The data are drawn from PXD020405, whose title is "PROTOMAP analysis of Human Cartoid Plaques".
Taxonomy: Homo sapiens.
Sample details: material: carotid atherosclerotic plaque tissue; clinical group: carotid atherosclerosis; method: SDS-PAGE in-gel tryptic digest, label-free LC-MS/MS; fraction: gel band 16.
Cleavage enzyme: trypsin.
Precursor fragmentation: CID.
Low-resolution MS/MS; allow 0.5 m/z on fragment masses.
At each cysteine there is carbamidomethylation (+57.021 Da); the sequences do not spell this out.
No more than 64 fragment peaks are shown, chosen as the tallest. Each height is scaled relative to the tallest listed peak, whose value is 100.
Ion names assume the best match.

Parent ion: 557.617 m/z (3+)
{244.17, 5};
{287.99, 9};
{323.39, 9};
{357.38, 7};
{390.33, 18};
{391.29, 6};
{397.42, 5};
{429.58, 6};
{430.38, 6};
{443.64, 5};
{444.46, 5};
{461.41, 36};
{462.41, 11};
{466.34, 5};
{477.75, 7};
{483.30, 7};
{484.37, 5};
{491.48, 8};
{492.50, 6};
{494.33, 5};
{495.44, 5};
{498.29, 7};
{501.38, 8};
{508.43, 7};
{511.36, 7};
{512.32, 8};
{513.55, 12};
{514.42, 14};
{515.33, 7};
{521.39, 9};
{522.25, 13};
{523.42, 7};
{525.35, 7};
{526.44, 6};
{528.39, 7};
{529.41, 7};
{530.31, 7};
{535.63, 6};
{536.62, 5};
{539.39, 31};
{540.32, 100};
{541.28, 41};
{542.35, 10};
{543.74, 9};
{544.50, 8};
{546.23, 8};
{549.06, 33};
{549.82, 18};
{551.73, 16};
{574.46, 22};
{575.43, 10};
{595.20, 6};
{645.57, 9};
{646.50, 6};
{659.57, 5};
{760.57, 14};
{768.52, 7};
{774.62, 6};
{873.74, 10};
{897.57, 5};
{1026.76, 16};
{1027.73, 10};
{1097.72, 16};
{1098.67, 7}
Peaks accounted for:
y3	390.33
y4	461.41
y5	574.46
y5++	287.99
y6	645.57
y6++	323.39
y7	774.62
y11++	659.57
b4	483.30
b6	768.52
b7	897.57
b9	1097.72
b9++	549.06
b4-NH3	466.34
b9-H2O++	540.32
parent-H2O+++	551.73
y3 isotope	391.29
y4 isotope	462.41
y5 isotope	575.43
b9 isotope	1098.67
Possible peptides:
* [Gln->pyro-Glu]-QELEREEEALASKR - high
Mods: cyclisation to pyroglutamate on the N-terminus
Chemical formula: C69H115N21O27
Share of listed intensity explained: 46%
Cleavages seen: 8 of 13
Protein: Smoothelin (SMTN, P53814)
Position in protein: 40-53
Precursor neutral mass: 1669.829 Da
Order not shown by the fragments: Q1-L3, R5-E6, S12-R14